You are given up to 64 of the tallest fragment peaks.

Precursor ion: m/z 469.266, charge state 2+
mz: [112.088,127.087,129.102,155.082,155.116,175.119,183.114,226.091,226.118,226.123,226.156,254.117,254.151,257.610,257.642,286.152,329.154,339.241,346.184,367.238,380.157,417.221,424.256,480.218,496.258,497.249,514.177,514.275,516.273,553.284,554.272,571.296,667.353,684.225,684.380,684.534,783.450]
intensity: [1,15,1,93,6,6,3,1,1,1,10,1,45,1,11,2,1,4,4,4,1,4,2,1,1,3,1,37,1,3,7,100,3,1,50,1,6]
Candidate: [Delta:H(2)C(2)]-AGVIGPAGNR
Confidence: highly likely, 90%
PTMs: an acetaldehyde adduct on the N-terminus; Calculated mass: 936.5141 Da; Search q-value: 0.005; Protein match: Collagen alpha-2(I) chain (COL1A2, A0ABM5GML4); Residues: 395-404; Species: Pogona vitticeps; Residues the ladder does not order: A1-G2, G8-N9
Fragment annotation: 571.30 is y6, 155.08 is b2, 684.38 is y7, 254.15 is b3, 514.28 is y5, 127.09 is a2, 257.64 is y5^2, 226.16 is a3, 554.27 is y6-NH3, 175.12 is y1, 783.45 is y8, 339.24 is a4, 346.18 is y3, 417.22 is y4, 367.24 is b4, 497.25 is y5-NH3, 667.35 is y7-NH3, 286.15 is y6^2, 424.26 is b5, 329.15 is y3-NH3, 226.12 is GPA internal, 112.09 is imm R-NH3

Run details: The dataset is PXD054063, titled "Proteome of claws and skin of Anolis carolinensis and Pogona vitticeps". Organisms in this study: Anolis carolinensis and Pogona vitticeps. The sample: material: back skin. Peptides were produced with trypsin as the protease. The spectra come from Orbitrap Exploris 480, and fragmentation was by HCD.